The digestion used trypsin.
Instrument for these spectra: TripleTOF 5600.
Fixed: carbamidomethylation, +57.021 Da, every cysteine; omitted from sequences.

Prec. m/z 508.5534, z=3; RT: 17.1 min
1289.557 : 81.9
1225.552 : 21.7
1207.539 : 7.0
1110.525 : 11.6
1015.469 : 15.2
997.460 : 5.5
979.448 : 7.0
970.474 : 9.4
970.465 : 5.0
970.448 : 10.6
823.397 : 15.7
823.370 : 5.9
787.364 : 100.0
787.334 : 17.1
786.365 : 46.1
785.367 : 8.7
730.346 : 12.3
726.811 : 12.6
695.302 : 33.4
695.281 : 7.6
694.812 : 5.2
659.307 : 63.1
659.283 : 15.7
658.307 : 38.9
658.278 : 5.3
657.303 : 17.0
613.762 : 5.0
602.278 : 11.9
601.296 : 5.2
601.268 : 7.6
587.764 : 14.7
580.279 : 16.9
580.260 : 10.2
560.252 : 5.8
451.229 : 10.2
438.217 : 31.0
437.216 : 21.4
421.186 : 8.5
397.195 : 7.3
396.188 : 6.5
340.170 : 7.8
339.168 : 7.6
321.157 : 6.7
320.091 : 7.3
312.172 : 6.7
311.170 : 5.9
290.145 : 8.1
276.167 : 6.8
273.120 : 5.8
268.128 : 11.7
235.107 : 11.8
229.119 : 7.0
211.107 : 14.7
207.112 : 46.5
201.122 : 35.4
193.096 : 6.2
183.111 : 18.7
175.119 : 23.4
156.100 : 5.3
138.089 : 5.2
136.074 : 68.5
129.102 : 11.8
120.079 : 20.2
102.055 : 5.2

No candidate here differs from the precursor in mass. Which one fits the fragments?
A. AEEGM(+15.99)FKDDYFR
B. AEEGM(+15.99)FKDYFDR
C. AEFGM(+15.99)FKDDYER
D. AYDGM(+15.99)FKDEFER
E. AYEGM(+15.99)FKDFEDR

(D)
In terms of matched b and y ions, the counts are 2 for A, 4 for B, 3 for C, 10 for D and 5 for E.

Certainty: secure
Annotation: 175.119 -> y1 | 451.229 -> y3 | 580.279 -> y4 | 695.302 -> y5 | 823.397 -> y6 | 970.465 -> y7 | 587.764 -> y9 2+ | 1289.557 -> y10 | 726.811 -> y11 2+ | 235.107 -> b2 | 1110.525 -> y9-CH4SO | 1225.552 -> y10-CH4SO | 694.812 -> y11-CH4SO 2+ | 207.112 -> a2 | 320.091 -> DGM(+15.99) internal | 102.055 -> imm. E | 120.079 -> imm. F | 136.074 -> imm. Y